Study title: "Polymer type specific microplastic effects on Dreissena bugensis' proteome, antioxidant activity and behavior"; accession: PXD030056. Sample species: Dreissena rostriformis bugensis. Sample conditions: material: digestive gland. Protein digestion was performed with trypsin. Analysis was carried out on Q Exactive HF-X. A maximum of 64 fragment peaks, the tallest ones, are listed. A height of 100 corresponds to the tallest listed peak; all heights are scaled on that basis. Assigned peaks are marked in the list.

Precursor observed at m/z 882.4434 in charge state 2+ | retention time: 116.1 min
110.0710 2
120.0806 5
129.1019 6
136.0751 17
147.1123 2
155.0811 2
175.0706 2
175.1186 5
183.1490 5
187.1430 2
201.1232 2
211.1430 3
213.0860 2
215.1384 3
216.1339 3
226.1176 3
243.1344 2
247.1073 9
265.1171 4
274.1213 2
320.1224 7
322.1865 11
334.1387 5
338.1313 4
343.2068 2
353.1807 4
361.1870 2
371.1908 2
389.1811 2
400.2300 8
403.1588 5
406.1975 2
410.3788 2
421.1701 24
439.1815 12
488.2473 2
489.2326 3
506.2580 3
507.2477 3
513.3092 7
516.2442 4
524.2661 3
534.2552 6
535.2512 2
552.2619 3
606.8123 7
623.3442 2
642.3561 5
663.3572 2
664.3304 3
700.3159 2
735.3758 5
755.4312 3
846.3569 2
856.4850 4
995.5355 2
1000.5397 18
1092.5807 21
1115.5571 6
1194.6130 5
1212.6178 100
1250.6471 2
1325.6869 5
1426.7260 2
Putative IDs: no reliable match